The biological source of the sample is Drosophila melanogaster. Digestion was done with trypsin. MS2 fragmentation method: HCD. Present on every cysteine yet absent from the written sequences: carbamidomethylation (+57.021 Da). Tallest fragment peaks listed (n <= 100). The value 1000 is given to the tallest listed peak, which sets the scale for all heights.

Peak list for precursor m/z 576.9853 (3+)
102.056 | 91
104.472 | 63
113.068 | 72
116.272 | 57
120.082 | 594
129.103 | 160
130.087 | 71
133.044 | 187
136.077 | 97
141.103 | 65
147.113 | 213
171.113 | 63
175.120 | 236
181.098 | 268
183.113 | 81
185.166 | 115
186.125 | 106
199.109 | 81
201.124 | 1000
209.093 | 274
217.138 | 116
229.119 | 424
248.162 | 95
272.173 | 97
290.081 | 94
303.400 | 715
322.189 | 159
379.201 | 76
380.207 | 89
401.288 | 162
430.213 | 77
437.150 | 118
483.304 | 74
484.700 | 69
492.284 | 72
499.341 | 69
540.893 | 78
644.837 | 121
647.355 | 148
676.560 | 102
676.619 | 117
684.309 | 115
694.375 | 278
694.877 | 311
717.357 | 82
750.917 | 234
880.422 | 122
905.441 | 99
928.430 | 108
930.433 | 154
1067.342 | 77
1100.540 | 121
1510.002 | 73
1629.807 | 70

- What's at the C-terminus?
  Residue: arginine (R).

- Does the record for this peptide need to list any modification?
  The answer is no.

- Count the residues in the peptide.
  The peptide has 14 residues.

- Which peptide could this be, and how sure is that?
  DLIVNRLEEMDLLR (prob. 0.99)

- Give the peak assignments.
  201.124 -> a2 | 229.119 -> b2 | 694.877 -> y11++ isotope | 694.375 -> y11++ | 175.120 -> y1 | 750.917 -> y12++ | 401.288 -> y3 | 647.355 -> y5 | 644.837 -> y10++ | 905.441 -> y7 | 102.056 -> imm. E | 483.304 -> internal-IVNR
Likely co-fragmented peptide: EPPTCVLCEFIMTK (3+, m/z 575.61): 147.113 -> y1 | 248.162 -> y2 | 379.201 -> y3 | 492.284 -> y4 | 684.309 -> b6 | 928.430 -> y7